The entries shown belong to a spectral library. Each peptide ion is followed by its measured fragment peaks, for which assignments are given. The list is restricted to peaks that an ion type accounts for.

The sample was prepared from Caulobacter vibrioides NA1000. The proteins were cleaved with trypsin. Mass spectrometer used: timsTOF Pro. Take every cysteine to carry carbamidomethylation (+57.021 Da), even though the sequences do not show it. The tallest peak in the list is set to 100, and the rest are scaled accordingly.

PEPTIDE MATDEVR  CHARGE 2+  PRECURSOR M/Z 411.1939
274.19=29% "y2"
288.12=5% "int. ATD"
336.67=3% "y6-H2O++"
385.22=2% "y3-H2O"
386.20=4% "y3-NH3"
403.23=27% "y3"
417.16=7% "int. ATDE"
518.25=35% "y4"
601.29=9% "y5-H2O"
619.30=100% "y5"
672.33=16% "y6-H2O"
673.31=3% "y6-NH3"
690.34=93% "y6"
Posterior probability: 99%

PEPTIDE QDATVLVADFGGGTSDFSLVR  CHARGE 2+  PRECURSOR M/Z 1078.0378
416.18=3% "b4"
474.30=2% "y4"
497.24=3% "b5-H2O"
498.22=3% "b5-NH3"
515.25=4% "b5"
621.37=2% "y5"
628.33=10% "b6"
709.38=2% "b7-H2O"
710.38=8% "b7-NH3"
718.38=2% "y6-H2O"
727.40=9% "b7"
798.43=2% "b8"
913.46=3% "b9"
924.48=1% "y8"
1038.53=2% "y10"
1060.54=3% "b10"
1095.54=7% "y11"
1242.61=3% "y12"
1357.64=5% "y13"
1428.66=2% "y14"
2155.06=100% "precursor"
Posterior probability: 99%